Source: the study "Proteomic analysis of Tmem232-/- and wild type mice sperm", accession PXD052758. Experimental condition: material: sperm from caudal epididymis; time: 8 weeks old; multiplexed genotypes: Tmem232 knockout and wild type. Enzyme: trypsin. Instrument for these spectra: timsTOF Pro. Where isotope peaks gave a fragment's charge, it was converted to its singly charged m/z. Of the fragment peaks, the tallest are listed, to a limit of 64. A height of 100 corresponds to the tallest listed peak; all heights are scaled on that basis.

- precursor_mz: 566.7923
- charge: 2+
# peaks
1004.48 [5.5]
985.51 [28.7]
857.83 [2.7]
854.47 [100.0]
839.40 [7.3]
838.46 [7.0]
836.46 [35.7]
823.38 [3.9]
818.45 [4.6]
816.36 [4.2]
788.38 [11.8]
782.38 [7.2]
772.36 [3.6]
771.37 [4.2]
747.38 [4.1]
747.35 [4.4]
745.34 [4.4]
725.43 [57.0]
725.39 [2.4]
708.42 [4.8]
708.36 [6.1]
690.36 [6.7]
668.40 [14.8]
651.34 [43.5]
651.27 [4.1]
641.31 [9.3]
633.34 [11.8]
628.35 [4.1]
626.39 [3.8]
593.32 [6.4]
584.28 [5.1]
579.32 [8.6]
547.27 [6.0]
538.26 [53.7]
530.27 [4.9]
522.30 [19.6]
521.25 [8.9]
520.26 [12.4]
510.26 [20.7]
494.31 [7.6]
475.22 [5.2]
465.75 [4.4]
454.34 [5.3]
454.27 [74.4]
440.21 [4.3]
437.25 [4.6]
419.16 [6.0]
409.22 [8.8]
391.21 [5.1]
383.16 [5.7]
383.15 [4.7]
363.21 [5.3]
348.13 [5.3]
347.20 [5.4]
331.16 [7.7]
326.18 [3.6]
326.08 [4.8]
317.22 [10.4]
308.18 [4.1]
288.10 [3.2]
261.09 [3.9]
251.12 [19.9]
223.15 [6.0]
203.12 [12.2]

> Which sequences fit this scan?
* FMEGTLHLGK: 99%

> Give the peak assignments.
y8 (854.47), y4 (454.27), y7 (725.43), y8-H2O (836.46), y9 (985.51), a2 (251.12), y6 (668.40), y3 (317.22), int. GTLH (409.22), y7 2+ (363.21), y7-NH3 (708.42), y4-NH3 (437.25), b7 (816.36)

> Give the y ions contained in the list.
y3, y4, y6, y7, y8 and y9.